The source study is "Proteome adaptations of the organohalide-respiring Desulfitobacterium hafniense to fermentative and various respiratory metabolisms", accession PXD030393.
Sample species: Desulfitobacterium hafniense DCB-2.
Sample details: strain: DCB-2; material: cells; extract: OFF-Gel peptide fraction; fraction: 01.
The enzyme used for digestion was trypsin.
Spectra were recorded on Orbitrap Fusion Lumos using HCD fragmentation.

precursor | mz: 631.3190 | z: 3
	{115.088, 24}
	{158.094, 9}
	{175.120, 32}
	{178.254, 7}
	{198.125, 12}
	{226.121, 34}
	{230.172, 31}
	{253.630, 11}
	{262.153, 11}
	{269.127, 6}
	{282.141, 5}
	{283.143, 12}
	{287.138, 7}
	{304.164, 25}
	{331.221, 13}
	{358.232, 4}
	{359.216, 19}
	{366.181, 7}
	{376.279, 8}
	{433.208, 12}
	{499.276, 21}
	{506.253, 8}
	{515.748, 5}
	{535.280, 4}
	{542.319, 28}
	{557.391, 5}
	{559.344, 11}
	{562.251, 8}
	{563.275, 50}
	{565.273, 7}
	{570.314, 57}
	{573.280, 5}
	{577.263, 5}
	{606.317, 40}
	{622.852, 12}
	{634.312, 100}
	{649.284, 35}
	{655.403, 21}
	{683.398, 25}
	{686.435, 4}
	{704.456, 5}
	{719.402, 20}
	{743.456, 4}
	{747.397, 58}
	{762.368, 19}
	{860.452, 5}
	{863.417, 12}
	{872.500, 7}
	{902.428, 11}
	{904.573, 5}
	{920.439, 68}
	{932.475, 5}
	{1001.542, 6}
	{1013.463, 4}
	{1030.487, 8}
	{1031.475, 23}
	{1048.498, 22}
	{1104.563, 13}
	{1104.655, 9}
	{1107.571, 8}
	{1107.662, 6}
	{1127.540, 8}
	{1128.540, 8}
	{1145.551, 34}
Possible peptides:
1. (tmt)-EM(ox)GAIPQGTLSEEER [high]
Modifications: a TMT 6/10/11-plex tag on the N-terminus and oxidation on M2; Monoisotopic mass: 1890.9196 Da; Explained intensity: 77%; Bonds covered: 14 of 14; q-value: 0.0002; From protein: Glutamate--tRNA ligase (gltX, Q250Q8); Position in protein: 342-356; Species: Desulfitobacterium hafniense; Neutral mass: 1890.935 Da; Stretches of unproven order: none
Assignments: y1 = 175.120, y2 = 304.164, y3 = 433.208, y4 = 562.251, y5 = 649.284, y6 = 762.368, y7 = 863.417, y8 = 920.439, y9 = 1048.498, y10 = 1145.551, y10++ = 573.280, b1 = 359.216, b2 = 506.253, b3 = 563.275, b4 = 634.312, b5 = 747.397, y1-NH3 = 158.094, y2-NH3 = 287.138, y8-H2O = 902.428, y9-H2O = 1030.487, y9-NH3 = 1031.475, y9-H2O++ = 515.748, y10-H2O = 1127.540, b3-CH4SO = 499.276, b4-CH4SO = 570.314, b5-CH4SO = 683.398, a1 = 331.221, a3 = 535.280, a4 = 606.317, a5 = 719.402, internal PQ-CO = 198.125, internal PQ = 226.121, internal PQG = 283.143, cleaved tag = 230.172, y10-H2O iso1 = 1128.540
Looks chimeric with: (tmt)-TLLEGEESR [z=2] - y2 = 262.153, b3 = 557.391, y5 = 577.263, b4 = 686.435, b5 = 743.456, b6 = 872.500, y8 = 932.475, b7 = 1001.542